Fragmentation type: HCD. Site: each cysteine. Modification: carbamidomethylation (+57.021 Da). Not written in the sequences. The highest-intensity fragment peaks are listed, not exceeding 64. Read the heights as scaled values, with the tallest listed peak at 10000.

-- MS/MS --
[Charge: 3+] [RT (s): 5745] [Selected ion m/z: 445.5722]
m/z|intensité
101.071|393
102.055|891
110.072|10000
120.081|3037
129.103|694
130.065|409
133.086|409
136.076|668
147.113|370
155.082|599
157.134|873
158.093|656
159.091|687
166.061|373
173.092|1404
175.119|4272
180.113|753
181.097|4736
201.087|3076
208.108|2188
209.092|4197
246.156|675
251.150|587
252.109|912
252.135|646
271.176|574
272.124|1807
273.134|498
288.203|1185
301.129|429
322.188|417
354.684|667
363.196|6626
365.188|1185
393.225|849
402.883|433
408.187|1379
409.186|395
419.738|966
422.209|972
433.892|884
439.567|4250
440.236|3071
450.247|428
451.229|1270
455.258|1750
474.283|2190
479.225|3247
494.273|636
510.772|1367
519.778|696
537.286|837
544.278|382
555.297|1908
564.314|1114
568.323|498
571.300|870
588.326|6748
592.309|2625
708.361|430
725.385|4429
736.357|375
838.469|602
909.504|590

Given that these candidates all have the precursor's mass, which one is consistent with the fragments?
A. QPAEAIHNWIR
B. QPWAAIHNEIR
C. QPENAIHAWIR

A, namely QPAEAIHNWIR. Matched b and y ions by option: 12 for A, 3 for B and 4 for C.

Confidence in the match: secure, 99%
Peaks accounted for: 101.071 -> a1; 102.055 -> imm. E; 110.072 -> imm. H; 158.093 -> y1-NH3; 159.091 -> imm. W; 173.092 -> int AE-CO; 175.119 -> y1; 201.087 -> int AE; 208.108 -> b2-H2O; 209.092 -> b2-NH3; 251.150 -> int IH; 252.109 -> int HN; 271.176 -> y2-NH3; 272.124 -> int AEA; 273.134 -> int NW-CO; 288.203 -> y2; 301.129 -> int NW; 322.188 -> int AIH; 354.684 -> y5-NH3^2; 363.196 -> y5^2; 365.188 -> b7-H2O^2; 402.883 -> y10^3; 408.187 -> b4-H2O; 419.738 -> y6^2; 422.209 -> b8-H2O^2; 439.567 -> precursor-H2O^3; 451.229 -> int EAIH; 455.258 -> y7^2; 474.283 -> y3; 479.225 -> b5-H2O; 510.772 -> y8-H2O^2; 519.778 -> y8^2; 555.297 -> y9^2; 571.300 -> y4-NH3; 588.326 -> y4; 592.309 -> b6-H2O; 708.361 -> y5-NH3; 725.385 -> y5; 838.469 -> y6; 909.504 -> y7